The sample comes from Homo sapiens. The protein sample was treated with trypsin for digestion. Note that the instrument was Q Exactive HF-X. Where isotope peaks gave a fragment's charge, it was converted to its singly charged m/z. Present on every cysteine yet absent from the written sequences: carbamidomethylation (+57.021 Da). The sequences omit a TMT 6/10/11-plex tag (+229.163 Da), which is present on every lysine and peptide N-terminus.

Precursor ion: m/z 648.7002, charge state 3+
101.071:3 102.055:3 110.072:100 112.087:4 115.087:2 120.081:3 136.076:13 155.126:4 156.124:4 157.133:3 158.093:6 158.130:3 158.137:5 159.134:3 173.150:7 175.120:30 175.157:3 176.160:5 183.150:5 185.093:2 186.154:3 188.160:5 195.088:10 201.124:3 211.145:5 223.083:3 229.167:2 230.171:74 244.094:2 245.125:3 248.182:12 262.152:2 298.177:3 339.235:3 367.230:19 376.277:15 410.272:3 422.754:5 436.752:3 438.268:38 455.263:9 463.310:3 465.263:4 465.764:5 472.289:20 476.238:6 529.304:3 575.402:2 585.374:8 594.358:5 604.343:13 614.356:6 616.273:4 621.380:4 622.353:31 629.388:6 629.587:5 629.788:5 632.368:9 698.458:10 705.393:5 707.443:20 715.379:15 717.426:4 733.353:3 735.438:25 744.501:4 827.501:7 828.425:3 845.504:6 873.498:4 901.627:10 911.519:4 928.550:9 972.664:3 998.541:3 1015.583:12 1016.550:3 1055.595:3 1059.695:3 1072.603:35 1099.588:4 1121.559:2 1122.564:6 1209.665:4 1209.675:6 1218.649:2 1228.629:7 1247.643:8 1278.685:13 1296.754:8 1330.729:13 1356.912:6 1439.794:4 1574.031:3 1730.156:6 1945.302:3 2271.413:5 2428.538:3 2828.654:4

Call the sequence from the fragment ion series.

Precursor m/z = 648.7002, charge = 3+, neutral mass = 1943.079 Da.

y ladder from the C-terminus, baseline water + proton = 19.018:
y1 175.120: +156.102 = R
y2 262.152: +87.032 = S
y4 472.289: +210.137 = perhaps L/I + P (order unknown)
y5 585.374: +113.085 = L/I
y6 698.458: +113.084 = L/I
y7 827.501: +129.043 = E
y8 928.550: +101.049 = T
y9 1015.583: +87.033 = S
y10 1072.603: +57.020 = G
y11 1209.665: +137.062 = H
Remainder from the last y ion to MH+: 734.42 = an open gap

The b-ion series, read from the N-terminus, with a start of 1.007 (one proton):
b1 367.230: +366.223 = H with the terminal +229.16
b2 438.268: +71.038 = A
b4 622.353: +184.085 = perhaps P + S (order unknown)
b5 735.438: +113.085 = L/I
b(n) 1016.550: +281.112 = an open gap

These singly charged ions give only part of the sequence: HA[gap 184.085]LHGSTELL[gap 210.137]SR. Mass does not tell L from I, so L stands for either.

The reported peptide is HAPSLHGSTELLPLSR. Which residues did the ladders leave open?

184.085 Da is PS, whose residues add up to 184.085.
210.137 Da is PL, whose residues add up to 210.137.
Peptide mass: 1943.079 Da (calculated).

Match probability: 99%
Peaks accounted for: imm. E (102.055); imm. H (110.072); imm. R-NH3 (112.087); y1-NH3 (158.093); y1 (175.120); int LP-CO (183.150); int PS (185.093); int HG (195.088); int SL (201.124); int LP (211.145); tag ion (230.171); y2-NH3 (245.125); y2 (262.152); int PSL (298.177); a1 (339.235); b1 (367.230); a2 (410.272); b6^2 (436.752); b2 (438.268); y4-NH3 (455.263); b7^2 (465.263); y4 (472.289); y5 (585.374); a4 (594.358); b4-H2O (604.343); b4 (622.353); y6 (698.458); y13^2 (705.393); a5 (707.443); b5-H2O (717.426); b5 (735.438); y7 (827.501); y8 (928.550); b8-H2O (998.541); y9 (1015.583); b8 (1016.550); y10 (1072.603); b9-H2O (1099.588); y11 (1209.665); b10-H2O (1228.629)